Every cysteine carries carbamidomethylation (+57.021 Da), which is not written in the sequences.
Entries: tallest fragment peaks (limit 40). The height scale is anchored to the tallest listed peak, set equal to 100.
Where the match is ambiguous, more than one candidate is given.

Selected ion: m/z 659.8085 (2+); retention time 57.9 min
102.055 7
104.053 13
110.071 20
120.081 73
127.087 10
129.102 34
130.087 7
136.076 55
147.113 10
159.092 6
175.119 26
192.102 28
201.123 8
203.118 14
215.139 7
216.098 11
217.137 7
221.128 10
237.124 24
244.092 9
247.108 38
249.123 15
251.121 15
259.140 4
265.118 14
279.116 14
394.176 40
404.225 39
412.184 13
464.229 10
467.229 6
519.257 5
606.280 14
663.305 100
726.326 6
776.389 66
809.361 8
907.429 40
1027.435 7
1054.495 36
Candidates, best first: {"YTFMIGSDGATR": "99%"}
Precursor error: +0.1 ppm | Matched intensity: 76% | Cleavages seen: 8 of 11 | Protein match: Uncharacterized protein (DPMN_055349, A0A9D4CSJ1) | Location: 51-62 | Species: Dreissena polymorpha | Observed mass: 1317.602 Da
What each peak is: 104.053 = M immonium; 120.081 = F immonium; 136.076 = Y immonium; 175.119 = y(1); 221.128 = internal TF-CO; 237.124 = a(2); 244.092 = internal DGA; 247.108 = b(2)-H2O; 249.123 = internal TF; 251.121 = internal FM-CO; 259.140 = y(2)-NH3; 265.118 = b(2); 279.116 = internal FM; 394.176 = b(3)-H2O; 404.225 = y(4); 412.184 = b(3); 519.257 = y(5); 606.280 = y(6); 663.305 = y(7); 776.389 = y(8); 907.429 = y(9); 1054.495 = y(10)

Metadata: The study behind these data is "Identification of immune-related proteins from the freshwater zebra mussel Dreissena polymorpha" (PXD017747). The sample under study is from Dreissena polymorpha. Protease used: trypsin. Instrument = Q Exactive HF.